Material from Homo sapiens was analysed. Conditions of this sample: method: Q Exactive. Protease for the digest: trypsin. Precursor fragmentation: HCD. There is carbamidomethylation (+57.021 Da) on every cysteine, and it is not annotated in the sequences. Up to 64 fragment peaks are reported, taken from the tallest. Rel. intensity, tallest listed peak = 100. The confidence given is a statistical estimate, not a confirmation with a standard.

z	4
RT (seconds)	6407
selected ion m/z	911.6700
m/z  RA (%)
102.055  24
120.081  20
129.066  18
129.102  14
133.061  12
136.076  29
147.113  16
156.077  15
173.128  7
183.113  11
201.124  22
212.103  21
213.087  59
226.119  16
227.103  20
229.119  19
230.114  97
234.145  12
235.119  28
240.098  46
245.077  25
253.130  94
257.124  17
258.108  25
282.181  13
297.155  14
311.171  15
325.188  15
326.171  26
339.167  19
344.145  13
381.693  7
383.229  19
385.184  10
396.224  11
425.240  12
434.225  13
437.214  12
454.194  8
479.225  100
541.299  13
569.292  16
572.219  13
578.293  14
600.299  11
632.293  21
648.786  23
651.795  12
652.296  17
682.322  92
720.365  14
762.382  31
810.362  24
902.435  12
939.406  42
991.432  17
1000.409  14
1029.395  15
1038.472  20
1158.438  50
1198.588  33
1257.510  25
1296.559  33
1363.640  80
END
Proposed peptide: (+42.01)-QVLDSKAPKPEDIDEEDDDVPDLVENFDEASK [probable, 90%]
Formula: C155H239N37O64 | Calculated monoisotopic mass: 3642.6585 Da | Precursor mass error: -2.1 ppm | Species: Homo sapiens | Order not fixed by the main ion series: Q1-L3, D4-V20, P21-L23, N26-D28, E29-A30
Fragment annotation: Imm-E = 102.055 | Imm-F = 120.081 | y1-H2O+ = 129.102 | y1+ = 147.113 | y2+ = 234.145 | internal-PDL = 326.171 | internal-DID = 344.145 | b3+ = 383.229 | internal-VPDL = 425.240 | y4+ = 434.225 | y12++ = 682.322 | y7+ = 810.362 | b24+++ = 902.435 | y8+ = 939.406 | y9+ = 1038.472 | y12+ = 1363.640